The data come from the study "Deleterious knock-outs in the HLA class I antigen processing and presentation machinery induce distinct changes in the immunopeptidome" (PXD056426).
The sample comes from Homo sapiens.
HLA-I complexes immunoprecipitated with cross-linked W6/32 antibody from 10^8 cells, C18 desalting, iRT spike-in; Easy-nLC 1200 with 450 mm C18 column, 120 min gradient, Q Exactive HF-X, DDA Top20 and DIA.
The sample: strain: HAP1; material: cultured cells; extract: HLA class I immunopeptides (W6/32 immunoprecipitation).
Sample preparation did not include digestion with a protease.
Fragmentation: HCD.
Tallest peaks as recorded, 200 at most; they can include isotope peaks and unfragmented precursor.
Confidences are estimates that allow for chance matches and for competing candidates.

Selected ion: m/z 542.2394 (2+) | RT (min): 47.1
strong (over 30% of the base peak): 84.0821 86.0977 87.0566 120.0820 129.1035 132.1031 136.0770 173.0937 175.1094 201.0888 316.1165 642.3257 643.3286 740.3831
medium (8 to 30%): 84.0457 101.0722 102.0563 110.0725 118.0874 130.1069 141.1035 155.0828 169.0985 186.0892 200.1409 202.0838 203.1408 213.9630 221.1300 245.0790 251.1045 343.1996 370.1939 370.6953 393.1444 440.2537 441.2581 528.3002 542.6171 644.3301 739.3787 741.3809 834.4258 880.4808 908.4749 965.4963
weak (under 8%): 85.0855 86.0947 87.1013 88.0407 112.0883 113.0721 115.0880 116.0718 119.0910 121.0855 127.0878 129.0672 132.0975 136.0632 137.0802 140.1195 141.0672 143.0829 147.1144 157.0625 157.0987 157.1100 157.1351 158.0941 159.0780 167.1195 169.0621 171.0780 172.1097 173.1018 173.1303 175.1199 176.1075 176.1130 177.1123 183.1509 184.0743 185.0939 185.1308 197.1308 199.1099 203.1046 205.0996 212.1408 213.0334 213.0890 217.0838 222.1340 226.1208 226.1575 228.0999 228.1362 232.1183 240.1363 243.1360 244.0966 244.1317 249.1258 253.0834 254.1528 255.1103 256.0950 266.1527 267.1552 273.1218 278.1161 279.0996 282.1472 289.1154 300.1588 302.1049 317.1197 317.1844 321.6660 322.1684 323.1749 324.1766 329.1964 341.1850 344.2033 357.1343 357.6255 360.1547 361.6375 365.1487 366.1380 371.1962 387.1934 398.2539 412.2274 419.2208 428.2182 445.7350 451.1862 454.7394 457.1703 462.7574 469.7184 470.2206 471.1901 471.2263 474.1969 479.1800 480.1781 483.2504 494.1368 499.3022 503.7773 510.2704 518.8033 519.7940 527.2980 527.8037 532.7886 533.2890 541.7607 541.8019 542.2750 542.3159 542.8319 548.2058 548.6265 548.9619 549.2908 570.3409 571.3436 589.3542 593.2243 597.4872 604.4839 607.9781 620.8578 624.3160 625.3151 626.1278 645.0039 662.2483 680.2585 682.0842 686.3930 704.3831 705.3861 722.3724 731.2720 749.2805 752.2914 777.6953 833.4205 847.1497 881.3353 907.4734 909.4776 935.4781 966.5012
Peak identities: y1+ +L 132.1031, y2+ +A 203.1408, y3+ +N 317.1844, b2+ +AE 201.0888, b3+ +D 316.1165, b4+ +Y 479.1800, b5+ +N 593.2243, b6+ +S 680.2585, b8+ +SN 881.3353, y2-H2O+ 185.1308, y3-NH3+ 300.1588, y4-NH3+ 387.1934, b6-H2O+ 662.2483, b7-H2O+ 749.2805, a2+ 173.0937, a4+ 451.1862, internal SNA-H2O 255.1103, internal SNA 273.1218, internal NSS 289.1154, internal SSNA 360.1547, internal YNS 365.1487, internal DYN 393.1444, internal DYNS 480.1781, E-H2O immonium 84.0457, L/I immonium 86.0977, N immonium 87.0566, D immonium 88.0407, E immonium 102.0563, Y immonium 136.0770, L/I immonium isotope 87.1013, Y immonium isotope 137.0802, b3+ isotope 317.1197
Proposed sequence: AEDYNSSNAL (confidence 0.99)
PTMs: none; Chemical formula: C44H66N12O20; Error: +11.6 ppm; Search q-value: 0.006; Protein: Serine/threonine-protein kinase PAK 1 (PAK1, Q13153)